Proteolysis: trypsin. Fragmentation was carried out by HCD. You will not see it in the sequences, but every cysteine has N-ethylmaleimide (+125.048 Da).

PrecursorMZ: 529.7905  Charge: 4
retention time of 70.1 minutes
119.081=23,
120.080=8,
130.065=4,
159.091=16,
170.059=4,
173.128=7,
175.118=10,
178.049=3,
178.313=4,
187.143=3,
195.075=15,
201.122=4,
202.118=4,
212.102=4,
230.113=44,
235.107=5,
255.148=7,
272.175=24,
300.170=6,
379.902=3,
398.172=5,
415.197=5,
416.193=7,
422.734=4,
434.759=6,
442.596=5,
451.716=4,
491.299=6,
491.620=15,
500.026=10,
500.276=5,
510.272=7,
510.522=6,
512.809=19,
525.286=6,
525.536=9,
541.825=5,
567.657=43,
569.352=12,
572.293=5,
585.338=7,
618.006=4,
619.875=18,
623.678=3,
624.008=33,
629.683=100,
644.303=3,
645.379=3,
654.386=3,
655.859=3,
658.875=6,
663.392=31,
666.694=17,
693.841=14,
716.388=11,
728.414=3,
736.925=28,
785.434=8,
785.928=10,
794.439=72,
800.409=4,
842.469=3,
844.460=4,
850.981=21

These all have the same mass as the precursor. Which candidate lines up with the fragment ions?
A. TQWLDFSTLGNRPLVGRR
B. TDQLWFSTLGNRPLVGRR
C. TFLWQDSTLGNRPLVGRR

A fits best.

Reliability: 99%
Assigned peaks: immonium F at 120.080, immonium W at 159.091, y1 at 175.118, a2 at 202.118, b2-H2O at 212.102, b2 at 230.113, internal-FS at 235.107, internal-WL-CO at 272.175, internal-WL at 300.170, y10^3 at 379.902, internal-WLD at 415.197, b3 at 416.193, y12^3 at 442.596, y13^3 at 491.620, y9^2 at 512.809, prec-H2O^4 at 525.286, prec-NH3^4 at 525.536, y15^3 at 567.657, y10^2 at 569.352, y11^2 at 619.875, y16^3 at 629.683, b5 at 644.303, y12-H2O^2 at 654.386, y12^2 at 663.392, y13-NH3^2 at 728.414, y13^2 at 736.925, y14-H2O^2 at 785.434, y14-NH3^2 at 785.928, y14^2 at 794.439, y15-NH3^2 at 842.469, y15^2 at 850.981